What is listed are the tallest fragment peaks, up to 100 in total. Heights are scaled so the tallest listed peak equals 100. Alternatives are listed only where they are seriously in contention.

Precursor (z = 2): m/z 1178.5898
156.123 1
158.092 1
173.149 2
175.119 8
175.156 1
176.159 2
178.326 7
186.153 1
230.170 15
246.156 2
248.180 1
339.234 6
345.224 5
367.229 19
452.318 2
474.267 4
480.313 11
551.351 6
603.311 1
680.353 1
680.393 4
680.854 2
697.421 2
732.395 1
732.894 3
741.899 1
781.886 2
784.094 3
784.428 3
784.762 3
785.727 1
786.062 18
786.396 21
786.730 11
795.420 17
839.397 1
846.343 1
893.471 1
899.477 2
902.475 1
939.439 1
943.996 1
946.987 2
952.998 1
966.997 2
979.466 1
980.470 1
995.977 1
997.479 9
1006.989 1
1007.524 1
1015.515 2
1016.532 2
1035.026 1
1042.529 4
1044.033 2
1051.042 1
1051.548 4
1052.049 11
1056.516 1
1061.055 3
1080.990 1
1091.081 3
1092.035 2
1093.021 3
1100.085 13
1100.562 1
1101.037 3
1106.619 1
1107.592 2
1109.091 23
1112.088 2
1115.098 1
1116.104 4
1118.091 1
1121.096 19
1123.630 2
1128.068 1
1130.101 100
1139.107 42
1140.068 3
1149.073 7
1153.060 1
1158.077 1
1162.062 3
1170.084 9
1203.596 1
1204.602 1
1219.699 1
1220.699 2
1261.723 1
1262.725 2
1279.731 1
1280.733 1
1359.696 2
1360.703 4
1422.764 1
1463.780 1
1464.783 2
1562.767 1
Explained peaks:
* 175.12 = y1 +R
* 246.16 = y2 +A
* 345.22 = y3 +V
* 474.27 = y4 +E
* 603.31 = y5 +E
* 1123.63 = y7 +K[+229.1629]Y
* 1279.73 = y8 +R
* 367.23 = b1 +[+229.1629]-H
* 480.31 = b2 +I
* 551.35 = b3 +A
* 680.39 = b4 +E
* 795.42 = b5 +D
* 158.09 = y1-NH3
* 1261.72 = y8-H2O
* 1463.78 = y10-H3PO4
* 732.40 = y10-H3PO4++
* 979.47 = b7-H3PO4
* 997.48 = b12-H2O++
* 339.23 = a1
* 452.32 = a2
* 1170.08 = p-NH3++
* 230.17 = cleaved tag
* 980.47 = b7-H3PO4 13C
* 1262.73 = y8-H2O 13C
* 1280.73 = y8 13C
* 1464.78 = y10-H3PO4 13C
Possible identities:
1. [+229.1629]-HIAEDS[+79.9663]DRK[+229.1629]YEEVAR | 60%
2. [+229.1629]-HIAEDSDRK[+229.1629]Y[+79.9663]EEVAR | 40%
Same sequence; the site is what is uncertain.
From protein: Tropomyosin beta chain (Tpm2, P58774) | Taxon: Mus musculus

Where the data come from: organism=Mus musculus. Sample details: strain: C57BL/6J; material: quadriceps muscle; extract: TiO2 phosphopeptide enrichment (acetyl-lysine flow-through); sex: male; mixed groups: young, aged, aged + Corylin, pooled reference. Peptides were generated by digestion with trypsin. These spectra were measured on Orbitrap Fusion Lumos.